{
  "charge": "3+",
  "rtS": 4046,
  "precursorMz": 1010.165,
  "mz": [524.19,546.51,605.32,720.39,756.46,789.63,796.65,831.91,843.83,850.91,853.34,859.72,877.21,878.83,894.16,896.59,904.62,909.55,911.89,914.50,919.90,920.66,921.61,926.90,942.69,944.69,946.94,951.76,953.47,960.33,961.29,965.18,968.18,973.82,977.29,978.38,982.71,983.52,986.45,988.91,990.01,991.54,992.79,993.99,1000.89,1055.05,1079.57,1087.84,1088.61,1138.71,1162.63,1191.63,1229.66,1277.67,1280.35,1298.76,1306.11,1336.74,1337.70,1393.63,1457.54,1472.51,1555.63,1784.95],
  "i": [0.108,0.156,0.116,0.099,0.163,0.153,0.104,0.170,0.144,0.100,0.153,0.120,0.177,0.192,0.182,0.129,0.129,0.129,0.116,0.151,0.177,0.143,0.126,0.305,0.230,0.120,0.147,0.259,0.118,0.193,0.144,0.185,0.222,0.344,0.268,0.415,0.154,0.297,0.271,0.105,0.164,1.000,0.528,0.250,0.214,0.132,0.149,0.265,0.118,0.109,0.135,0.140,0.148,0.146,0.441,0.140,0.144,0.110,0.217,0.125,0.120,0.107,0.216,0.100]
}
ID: VADALTNAVAHVDDM(diox)PNALSALSDLHAHK
Estimated probability: 0.85
Chemical formula: C128H206N38O45S | Theoretical neutral mass: 3027.4720 Da | Matched intensity: 35% | Bonds covered: 17 of 28 | Observed mass: 3027.473 Da
Peak labels: 546.51 (y15 3+), 605.32 (y5), 720.39 (y6), 756.46 (b8), 919.90 (b18 2+), 977.29 (y28 3+), 983.52 (y18 2+), 991.54 (y9), 1055.05 (b21 2+), 1087.84 (y20 2+), 1162.63 (b12), 1191.63 (y11), 1229.66 (y23 2+), 1277.67 (b13), 1280.35 (y24 2+), 1336.74 (y25 2+), 1337.70 (b26 2+), 1555.63 (b15)

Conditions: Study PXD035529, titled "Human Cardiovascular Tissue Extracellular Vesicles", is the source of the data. Sample conditions: organism: Homo sapiens; material: carotid artery tissue extracellular vesicles. Proteolysis: trypsin. Fragmentation: CID; instrument: Orbitrap Fusion Lumos. Fragments were measured at unit resolution, so match them within 0.5 m/z.